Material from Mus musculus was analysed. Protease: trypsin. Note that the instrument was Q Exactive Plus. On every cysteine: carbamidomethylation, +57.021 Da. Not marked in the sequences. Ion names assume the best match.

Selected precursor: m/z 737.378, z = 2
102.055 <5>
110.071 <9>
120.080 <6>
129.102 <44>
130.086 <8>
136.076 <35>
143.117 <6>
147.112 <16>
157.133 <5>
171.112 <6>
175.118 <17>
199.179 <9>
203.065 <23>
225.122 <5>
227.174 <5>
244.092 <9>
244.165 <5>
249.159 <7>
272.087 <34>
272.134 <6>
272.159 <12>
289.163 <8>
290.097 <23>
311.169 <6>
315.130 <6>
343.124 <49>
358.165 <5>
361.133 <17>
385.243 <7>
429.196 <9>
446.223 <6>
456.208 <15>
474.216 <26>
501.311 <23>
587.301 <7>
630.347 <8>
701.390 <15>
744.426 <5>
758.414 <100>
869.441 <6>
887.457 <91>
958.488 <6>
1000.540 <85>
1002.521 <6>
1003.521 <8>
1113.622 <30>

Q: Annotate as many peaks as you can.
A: 175.118 y1+; 289.163 y2+; 501.311 y4+; 701.390 y6+; 758.414 y7+; 887.457 y8+; 1000.540 y9+; 1113.622 y10+; 203.065 b2+; 290.097 b3+; 361.133 b4+; 474.216 b5+; 587.301 b6+; 272.134 y2-NH3+; 869.441 y8-H2O+; 272.087 b3-H2O+; 343.124 b4-H2O+; 456.208 b5-H2O+; 446.223 a5+; 199.179 int. LL-CO; 227.174 int. LL; 272.159 int. SAL; 385.243 int. SALL; 102.055 immonium E

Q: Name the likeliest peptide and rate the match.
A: SDSALLEGAELVNR (confident)

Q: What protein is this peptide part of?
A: Huntingtin (Htt, P42859), residues 2091 to 2104.

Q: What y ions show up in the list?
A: y1, y2, y4, y6, y7, y8, y9 and y10.